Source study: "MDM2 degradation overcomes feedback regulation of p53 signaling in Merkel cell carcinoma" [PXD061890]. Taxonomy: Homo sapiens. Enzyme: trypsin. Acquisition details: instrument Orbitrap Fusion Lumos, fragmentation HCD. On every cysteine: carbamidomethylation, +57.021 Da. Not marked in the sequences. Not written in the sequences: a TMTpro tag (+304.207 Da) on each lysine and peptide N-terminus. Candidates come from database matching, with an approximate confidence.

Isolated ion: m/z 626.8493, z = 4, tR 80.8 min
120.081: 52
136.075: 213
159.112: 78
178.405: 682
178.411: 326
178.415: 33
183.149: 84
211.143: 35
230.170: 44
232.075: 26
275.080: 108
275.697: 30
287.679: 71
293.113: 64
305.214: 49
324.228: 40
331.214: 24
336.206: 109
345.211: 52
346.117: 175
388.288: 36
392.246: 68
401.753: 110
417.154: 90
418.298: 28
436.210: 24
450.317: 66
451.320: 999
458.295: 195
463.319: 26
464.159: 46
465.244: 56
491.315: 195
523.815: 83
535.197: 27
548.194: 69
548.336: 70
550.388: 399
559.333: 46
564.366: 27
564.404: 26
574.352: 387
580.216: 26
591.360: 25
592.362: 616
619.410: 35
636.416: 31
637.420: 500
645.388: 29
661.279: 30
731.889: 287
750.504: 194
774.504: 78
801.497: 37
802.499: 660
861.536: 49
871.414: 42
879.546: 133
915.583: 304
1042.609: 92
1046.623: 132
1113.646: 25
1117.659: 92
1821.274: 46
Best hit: SVTPLLMACNAYELSVK
Est. probability: 99%
Mods: only the fixed ones
Elemental formula: C99[13C]14H188N22[15N]4O32S2
Theoretical neutral mass: 2503.3675 Da
Backbone bonds with an ion: 14 of 16
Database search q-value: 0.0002
Source protein: SURP and G-patch domain-containing protein 2 (SUGP2, Q8IX01)
Position in protein: 439-455
Measured neutral mass: 2503.368 Da
Fragment annotation:
mz,ion
451.320,y1
550.388,y2
275.697,y2++
637.420,y3
750.504,y4
879.546,y5
1042.609,y6
1113.646,y7
392.246,b1
491.315,b2
592.362,b3
802.499,b5
915.583,b6
1046.623,b7
1117.659,b8
619.410,y3-H2O
861.536,y5-H2O
574.352,b3-H2O
463.319,a2
564.366,a3
774.504,a5
183.149,internal PL-CO
211.143,internal PL
232.075,internal AC
275.080,internal CN
293.113,internal YE
324.228,internal PLL
346.117,internal ACN
417.154,internal ACNA
136.075,imm(Y)
305.214,intact tag